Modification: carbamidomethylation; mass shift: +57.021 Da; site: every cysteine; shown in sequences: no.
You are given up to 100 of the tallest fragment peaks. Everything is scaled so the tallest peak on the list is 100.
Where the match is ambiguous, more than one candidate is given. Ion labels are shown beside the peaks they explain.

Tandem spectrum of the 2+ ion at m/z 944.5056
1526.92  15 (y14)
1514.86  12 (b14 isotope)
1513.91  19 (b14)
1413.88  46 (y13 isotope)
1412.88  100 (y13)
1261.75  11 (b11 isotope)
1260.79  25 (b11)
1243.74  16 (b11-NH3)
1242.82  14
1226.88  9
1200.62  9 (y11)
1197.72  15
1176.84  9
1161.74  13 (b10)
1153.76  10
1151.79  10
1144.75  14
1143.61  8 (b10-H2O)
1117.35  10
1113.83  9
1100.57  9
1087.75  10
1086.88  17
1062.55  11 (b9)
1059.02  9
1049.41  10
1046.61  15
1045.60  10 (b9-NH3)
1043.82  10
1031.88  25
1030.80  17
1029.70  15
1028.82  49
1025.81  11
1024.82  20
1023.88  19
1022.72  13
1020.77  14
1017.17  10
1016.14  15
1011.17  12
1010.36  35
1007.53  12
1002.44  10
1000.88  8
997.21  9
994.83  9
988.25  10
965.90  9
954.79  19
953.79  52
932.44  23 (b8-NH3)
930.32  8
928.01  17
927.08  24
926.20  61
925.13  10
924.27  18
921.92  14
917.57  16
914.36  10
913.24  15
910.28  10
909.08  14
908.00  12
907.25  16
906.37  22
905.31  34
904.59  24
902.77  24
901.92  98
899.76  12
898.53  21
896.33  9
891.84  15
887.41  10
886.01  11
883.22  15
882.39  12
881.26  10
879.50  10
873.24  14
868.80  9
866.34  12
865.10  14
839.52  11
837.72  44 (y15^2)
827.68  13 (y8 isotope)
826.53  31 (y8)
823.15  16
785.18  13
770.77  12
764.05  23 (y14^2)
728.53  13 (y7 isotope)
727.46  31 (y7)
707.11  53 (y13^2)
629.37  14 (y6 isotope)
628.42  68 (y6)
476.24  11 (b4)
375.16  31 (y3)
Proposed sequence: TIFNPDNFIVVGPVPMK 0.99
Formula: C89H138N20O23S | Calculated monoisotopic mass: 1886.9964 Da | Precursor mass error: +0.1 ppm | Intensity explained: 34% | Bonds covered: 8 of 16 | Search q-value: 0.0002 | Order not fixed by the main ion series: T1-I2, P5-D6, N7-I9, G12-V14, P15-K17

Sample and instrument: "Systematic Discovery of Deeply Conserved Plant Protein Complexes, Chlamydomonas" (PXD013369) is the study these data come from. The sample under study is from Chlamydomonas reinhardtii. Co-fractionation mass spectrometry (CF-MS) of Chlamydomonas reinhardtii native protein extracts, used to find conserved plant protein complexes. Whole-organism extract of strain UTEX 90 was separated by size exclusion and by ion exchange chromatography. An attempted nuclear extract of the cell-wall-less strain UTEX 2337 was separated by size exclusion. Each fraction was analysed by LC-MS/MS. Experimental condition: run type: fraction series; strain: UTEX 2337 (cell wall-less); material: whole cells; extract: nuclear extract (CelLytic PN kit); method: size exclusion fractionation (BioSep-SEC-s4000), Orbitrap Fusion; fraction: 27. The protease here was trypsin. MS2 resolution: low (0.5 m/z tolerance).